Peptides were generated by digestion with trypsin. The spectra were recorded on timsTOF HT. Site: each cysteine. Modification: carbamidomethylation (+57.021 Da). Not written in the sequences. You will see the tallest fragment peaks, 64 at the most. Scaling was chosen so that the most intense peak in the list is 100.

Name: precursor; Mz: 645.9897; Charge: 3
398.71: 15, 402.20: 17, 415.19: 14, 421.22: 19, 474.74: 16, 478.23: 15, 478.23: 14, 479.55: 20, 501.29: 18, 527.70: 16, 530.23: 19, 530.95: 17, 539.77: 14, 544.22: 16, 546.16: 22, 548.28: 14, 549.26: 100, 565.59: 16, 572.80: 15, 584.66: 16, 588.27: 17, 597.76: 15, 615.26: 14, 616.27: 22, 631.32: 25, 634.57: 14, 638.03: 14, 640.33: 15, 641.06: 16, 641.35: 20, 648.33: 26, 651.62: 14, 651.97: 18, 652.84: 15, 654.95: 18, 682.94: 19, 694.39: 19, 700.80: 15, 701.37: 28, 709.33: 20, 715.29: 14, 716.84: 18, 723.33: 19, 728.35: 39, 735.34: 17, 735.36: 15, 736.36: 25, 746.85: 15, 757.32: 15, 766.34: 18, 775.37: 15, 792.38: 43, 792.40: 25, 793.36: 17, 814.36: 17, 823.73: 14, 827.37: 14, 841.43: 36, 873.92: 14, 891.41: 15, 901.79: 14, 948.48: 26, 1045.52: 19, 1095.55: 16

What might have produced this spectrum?
AEDAEVLIFGVGSVASESR, 0.99

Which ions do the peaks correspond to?
474.74  y10 2+
478.23  y4
548.28  y11 2+
549.26  y5
615.26  b6
640.33  precursor-NH3 3+
648.33  y6
652.84  y13-NH3 2+
728.35  b7
735.36  y7
775.37  y8-NH3
792.38  y8
841.43  b8
948.48  y10
1045.52  b10
1095.55  y11

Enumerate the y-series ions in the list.
y4, y5, y6, y7, y8, y10 and y11.

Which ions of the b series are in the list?
b6, b7, b8 and b10.

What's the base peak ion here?
m/z 549.26 is assigned as y5, that is, the last 5 residues (ASESR), charge 1+.